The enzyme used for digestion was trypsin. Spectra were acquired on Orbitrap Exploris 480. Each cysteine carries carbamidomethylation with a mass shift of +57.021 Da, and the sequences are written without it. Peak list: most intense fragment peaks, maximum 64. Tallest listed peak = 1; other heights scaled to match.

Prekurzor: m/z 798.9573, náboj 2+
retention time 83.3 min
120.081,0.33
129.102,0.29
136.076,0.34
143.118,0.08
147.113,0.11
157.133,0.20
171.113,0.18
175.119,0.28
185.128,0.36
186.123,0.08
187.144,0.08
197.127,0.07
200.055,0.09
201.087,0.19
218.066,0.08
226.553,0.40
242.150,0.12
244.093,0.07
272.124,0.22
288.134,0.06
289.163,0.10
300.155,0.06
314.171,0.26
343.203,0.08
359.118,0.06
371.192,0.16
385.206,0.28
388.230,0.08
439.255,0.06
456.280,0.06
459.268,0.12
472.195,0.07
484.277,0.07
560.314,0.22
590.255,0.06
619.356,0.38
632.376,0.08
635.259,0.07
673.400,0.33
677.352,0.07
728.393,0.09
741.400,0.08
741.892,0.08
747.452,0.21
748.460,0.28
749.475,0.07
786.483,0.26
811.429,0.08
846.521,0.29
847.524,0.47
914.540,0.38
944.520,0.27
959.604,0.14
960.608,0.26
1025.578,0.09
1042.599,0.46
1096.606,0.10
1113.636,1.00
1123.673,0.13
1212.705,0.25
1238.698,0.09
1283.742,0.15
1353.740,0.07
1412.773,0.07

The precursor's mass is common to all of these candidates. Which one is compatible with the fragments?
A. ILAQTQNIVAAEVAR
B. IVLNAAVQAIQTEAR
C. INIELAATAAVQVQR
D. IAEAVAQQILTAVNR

D. Matches among the b and y ions: 1 for A, 1 for B, 1 for C and 18 for D.

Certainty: near certain
Ion assignments: int AV-CO 143.118, a2 157.133, int AV 171.113, y1 175.119, b2 185.128, int AE 201.087, int QI 242.150, int AEA 272.124, y2 289.163, int EAV 300.155, b3 314.171, int AEAV 371.192, b4 385.206, y3 388.230, a5 456.280, y4 459.268, b5 484.277, y5 560.314, y6 673.400, y7 786.483, b8 811.429, y8 914.540, y9-NH3 1025.578, y9 1042.599, y10-NH3 1096.606, y10 1113.636, y11 1212.705, y12 1283.742, y13 1412.773